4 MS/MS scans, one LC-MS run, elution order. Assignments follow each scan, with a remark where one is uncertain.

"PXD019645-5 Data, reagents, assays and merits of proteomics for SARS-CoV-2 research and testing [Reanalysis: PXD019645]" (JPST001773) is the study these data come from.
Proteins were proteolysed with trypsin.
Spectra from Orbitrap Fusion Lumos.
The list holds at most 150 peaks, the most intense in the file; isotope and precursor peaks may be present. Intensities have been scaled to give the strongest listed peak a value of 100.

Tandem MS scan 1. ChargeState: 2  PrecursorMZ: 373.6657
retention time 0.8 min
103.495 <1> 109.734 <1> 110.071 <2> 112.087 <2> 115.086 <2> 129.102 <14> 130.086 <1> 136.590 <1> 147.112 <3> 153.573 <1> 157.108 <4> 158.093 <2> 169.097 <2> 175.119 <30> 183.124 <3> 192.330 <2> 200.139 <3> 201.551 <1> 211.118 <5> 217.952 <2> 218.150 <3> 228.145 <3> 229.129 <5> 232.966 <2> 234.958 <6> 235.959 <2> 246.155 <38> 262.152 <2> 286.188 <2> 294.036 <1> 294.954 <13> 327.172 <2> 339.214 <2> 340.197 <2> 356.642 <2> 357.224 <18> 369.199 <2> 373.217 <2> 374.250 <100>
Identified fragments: nothing assigned
Top hit: no peptide assigned
Observed mass: 745.317 Da

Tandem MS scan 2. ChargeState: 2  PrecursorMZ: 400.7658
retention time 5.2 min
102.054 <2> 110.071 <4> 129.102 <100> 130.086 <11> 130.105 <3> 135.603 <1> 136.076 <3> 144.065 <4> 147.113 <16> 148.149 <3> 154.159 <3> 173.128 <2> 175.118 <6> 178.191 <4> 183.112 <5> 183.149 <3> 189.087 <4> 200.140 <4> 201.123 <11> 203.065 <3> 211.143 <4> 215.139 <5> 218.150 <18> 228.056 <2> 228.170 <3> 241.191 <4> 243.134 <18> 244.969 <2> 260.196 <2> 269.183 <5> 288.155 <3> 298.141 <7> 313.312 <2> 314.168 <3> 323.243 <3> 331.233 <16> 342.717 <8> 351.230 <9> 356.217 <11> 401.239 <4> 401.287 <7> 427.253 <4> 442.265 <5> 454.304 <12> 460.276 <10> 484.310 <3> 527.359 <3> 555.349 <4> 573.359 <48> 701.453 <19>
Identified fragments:
ion	m/z
Imm-E	102.054
y1-H2O	129.102
y1-NH3	130.086
y1-H2O isotope	130.105
y1	147.113
y2-H2O	200.140
y2-NH3	201.123
b2-NH3	211.143
int. LE-CO	215.139
y2	218.150
b2	228.170
int. LE	243.134
int. ELA	314.168
b3-H2O	323.243
y3	331.233
y6-NH3++	342.717
y6++	351.230
int. LEL	356.217
int. LELA	427.253
y4-H2O	442.265
y4	460.276
int. KLEL	484.310
y5-H2O	555.349
y5	573.359
y6	701.453
Top hit: VKLELAK
Confidence in the match: 0.90
Observed mass: 799.517 Da

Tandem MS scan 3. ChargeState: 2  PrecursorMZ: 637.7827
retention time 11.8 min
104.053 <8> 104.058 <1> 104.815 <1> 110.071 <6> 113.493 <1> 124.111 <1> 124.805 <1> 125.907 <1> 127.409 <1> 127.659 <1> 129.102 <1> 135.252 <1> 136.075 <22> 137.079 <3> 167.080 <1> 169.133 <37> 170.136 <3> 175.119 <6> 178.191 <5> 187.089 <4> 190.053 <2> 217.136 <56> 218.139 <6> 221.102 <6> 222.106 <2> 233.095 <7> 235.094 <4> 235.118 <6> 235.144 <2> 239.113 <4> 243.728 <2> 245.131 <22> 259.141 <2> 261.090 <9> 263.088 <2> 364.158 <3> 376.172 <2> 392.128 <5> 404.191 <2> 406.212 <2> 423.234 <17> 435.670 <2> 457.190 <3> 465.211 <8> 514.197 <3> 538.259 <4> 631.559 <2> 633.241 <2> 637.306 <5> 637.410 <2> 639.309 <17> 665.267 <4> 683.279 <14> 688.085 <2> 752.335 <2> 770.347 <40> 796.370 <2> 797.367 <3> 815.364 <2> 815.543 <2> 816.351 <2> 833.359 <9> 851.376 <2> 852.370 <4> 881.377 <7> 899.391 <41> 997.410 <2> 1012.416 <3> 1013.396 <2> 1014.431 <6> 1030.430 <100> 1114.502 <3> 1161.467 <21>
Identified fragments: nothing assigned
Top hit: unassigned
Observed mass: 1273.551 Da

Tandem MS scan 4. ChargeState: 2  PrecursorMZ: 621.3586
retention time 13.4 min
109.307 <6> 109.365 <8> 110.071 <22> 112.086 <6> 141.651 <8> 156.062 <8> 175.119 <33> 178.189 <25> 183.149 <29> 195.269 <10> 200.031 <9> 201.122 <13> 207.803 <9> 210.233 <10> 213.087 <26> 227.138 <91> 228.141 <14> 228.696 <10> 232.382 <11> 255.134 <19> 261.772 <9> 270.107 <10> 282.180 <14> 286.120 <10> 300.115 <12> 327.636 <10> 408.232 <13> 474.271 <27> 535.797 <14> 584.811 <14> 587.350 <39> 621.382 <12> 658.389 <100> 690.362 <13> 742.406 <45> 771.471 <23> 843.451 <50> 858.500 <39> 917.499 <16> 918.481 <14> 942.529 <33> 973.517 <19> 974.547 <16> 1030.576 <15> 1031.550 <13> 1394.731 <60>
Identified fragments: nothing assigned
Top hit: unknown
Observed mass: 1240.703 Da